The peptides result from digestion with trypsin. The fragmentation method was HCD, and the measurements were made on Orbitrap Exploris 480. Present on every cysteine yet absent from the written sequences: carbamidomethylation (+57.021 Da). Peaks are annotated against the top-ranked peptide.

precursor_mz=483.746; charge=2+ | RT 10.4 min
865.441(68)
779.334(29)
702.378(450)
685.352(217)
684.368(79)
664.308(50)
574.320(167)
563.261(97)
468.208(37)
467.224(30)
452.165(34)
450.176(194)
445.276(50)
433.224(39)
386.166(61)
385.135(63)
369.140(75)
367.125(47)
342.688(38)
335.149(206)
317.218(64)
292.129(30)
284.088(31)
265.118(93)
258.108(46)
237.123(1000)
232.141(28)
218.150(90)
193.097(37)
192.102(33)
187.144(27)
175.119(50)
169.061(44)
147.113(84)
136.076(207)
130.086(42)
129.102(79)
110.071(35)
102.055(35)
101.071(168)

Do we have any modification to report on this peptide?
Yes, list deamidation on Q4.

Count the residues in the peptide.
Length: 8 residues.

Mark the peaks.
imm Q (101.071), y1-H2O (129.102), y1-NH3 (130.086), imm Y (136.076), y1 (147.113), y2 (218.150), a2 (237.123), internal-QQ(deam) (258.108), b2 (265.118), internal-YQ (292.129), y3 (317.218), internal-QQ(deam)Q (386.166), y7++ (433.224), y4 (445.276), y5 (574.320), y6-NH3 (685.352), y6 (702.378), y7 (865.441)

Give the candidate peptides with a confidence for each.
TYQQ(deam)QVAK
Chance of being right: 0.98